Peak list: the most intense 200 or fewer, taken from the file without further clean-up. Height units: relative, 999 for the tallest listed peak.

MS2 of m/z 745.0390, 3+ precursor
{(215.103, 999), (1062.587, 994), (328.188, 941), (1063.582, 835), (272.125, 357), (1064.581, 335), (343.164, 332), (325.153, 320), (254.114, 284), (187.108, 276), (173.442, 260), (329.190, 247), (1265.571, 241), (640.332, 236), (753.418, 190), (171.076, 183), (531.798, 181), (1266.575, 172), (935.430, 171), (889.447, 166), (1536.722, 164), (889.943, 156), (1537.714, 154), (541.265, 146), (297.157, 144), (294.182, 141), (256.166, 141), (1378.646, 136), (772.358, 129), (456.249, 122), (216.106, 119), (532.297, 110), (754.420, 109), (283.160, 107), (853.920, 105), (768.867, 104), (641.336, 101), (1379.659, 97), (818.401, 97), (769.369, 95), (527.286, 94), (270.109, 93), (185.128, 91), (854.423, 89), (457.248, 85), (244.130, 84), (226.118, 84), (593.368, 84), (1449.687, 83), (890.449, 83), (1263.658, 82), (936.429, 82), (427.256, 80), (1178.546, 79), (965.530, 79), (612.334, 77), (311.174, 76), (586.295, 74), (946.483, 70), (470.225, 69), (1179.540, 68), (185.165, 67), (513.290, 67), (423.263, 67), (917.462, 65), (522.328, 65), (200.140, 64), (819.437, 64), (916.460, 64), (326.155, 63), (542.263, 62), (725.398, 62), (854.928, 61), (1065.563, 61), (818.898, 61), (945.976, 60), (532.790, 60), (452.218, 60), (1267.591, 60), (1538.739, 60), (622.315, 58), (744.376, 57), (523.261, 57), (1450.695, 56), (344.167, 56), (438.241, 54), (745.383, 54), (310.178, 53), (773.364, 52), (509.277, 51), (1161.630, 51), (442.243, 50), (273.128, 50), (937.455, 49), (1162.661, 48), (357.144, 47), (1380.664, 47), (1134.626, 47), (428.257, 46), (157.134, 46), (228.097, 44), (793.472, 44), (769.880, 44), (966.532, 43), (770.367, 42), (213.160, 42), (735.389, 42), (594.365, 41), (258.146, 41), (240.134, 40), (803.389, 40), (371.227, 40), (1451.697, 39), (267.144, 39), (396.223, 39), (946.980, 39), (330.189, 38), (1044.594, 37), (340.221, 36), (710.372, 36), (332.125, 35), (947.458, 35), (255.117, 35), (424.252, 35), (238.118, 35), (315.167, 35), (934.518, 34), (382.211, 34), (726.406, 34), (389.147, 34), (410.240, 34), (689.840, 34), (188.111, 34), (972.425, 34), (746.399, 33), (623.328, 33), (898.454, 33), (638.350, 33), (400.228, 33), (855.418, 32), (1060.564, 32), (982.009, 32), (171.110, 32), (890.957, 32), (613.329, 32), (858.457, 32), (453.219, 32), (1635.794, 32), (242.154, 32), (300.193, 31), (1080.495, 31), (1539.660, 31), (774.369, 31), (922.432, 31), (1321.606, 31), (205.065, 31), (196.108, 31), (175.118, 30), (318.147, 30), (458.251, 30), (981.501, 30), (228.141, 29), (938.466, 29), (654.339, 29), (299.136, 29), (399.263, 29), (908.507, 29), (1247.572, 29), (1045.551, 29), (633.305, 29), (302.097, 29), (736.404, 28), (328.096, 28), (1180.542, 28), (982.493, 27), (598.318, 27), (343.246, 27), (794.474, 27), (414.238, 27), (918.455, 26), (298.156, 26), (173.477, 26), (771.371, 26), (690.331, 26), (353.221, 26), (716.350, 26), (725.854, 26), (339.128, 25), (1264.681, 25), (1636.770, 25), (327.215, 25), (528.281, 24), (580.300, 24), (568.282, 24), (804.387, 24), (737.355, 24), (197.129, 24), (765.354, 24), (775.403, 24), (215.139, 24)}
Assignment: (+26)-SGTALAAVSALSDKYGEEYFK (moderate, 80%)
Peak assignments: y2 (294.182); y4 (586.295); y6 (772.358); y7 (935.430); y9 (1178.546); y10 (1265.571); y11 (1378.646); y11^2 (689.840); y12 (1449.687); y13 (1536.722); y13^2 (768.867); y14 (1635.794); y14^2 (818.401); y15^2 (853.920); y16^2 (889.447); y17^2 (945.976); y18^2 (981.501); b2 (171.076); b3 (272.125); b4 (343.164); b5 (456.249); b6 (527.286); b7 (598.318); y4-H2O (568.282); y8-H2O^2 (523.261); y10-H2O (1247.572); y12-H2O^2 (716.350); y17-NH3^2 (937.455); b3-H2O (254.114); b4-H2O (325.153); b5-H2O (438.241); b6-H2O (509.277); b7-H2O (580.300); a3 (244.130); a4 (315.167); internal AVS-H2O (240.134); internal ALA (256.166); internal AVS (258.146); b3-H2O 13C (255.117); b3 13C (273.128); b4-H2O 13C (326.155); b4 13C (344.167); y13^2 13C (769.369); y6 13C (773.364); y6 13C2 (774.369); y14^2 13C (818.898); y15^2 13C (854.423); y15^2 13C2 (854.928); y16^2 13C (889.943); y16^2 13C2 (890.449); y16^2 13C3 (890.957); y7 13C (936.429); y17^2 13C (946.483); y17^2 13C2 (946.980); y18^2 13C (982.009); y9 13C (1179.540); y9 13C2 (1180.542); y10 13C (1266.575); y11 13C (1379.659); y11 13C2 (1380.664); y12 13C (1450.695); y12 13C2 (1451.697); y13 13C (1537.714)

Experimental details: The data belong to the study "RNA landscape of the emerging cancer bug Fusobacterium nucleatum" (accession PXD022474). Sample organism: Fusobacterium nucleatum subsp. nucleatum ATCC 23726. Sample conditions: strain: ATCC 23726. Proteins were cut into peptides with trypsin. Precursors were fragmented using HCD; instrument: Orbitrap Fusion.